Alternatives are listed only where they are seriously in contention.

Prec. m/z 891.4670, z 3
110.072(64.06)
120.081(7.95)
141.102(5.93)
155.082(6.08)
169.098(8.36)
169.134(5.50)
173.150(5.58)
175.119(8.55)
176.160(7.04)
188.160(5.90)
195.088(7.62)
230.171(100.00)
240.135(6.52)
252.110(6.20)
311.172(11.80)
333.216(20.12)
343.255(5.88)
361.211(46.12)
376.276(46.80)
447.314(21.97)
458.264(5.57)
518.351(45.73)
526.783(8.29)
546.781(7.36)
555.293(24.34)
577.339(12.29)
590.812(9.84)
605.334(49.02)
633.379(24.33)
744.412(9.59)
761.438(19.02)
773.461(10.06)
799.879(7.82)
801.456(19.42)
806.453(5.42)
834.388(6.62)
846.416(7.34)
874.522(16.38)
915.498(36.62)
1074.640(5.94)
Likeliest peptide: [+229.1629]-MPFPVNHGASSEDSLLQDAAK[+229.1629] (high)
Mods: a TMT 6/10/11-plex tag on the N-terminus and a TMT 6/10/11-plex tag on K21
Formula: C111[13C]8H188N28[15N]2O37S
Theoretical neutral mass: 2671.3681 Da
Explained intensity: 89%
Cleavages seen: 15 of 20
From protein: Ubiquitin carboxyl-terminal hydrolase isozyme L1 (Uchl1, Q9R0P9)
Precursor neutral mass: 2671.379 Da
Fragment matches:
- 110.07: imm(H)
- 120.08: imm(F)
- 195.09: internal-HG
- 230.17: tag ion
- 252.11: internal-NH
- 311.17: internal-PVN
- 333.22: a1
- 361.21: b1
- 376.28: y1
- 447.31: y2
- 458.26: b2
- 518.35: y3
- 526.78: b7^2
- 546.78: b8-NH3^2
- 555.29: b8^2
- 577.34: a3
- 590.81: b9^2
- 605.33: b3
- 633.38: y4
- 744.41: y5-NH3
- 761.44: y5
- 773.46: a5
- 799.88: b13^2
- 801.46: b5
- 834.39: b14-H2O^2
- 874.52: y6
- 915.50: b6
- 1074.64: y8

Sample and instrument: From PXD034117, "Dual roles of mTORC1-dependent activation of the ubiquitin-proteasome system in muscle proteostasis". The origin of the sample is Mus musculus. Recorded for this sample: material: skeletal muscle. The proteins underwent trypsin digestion. Data acquired on Q Exactive HF.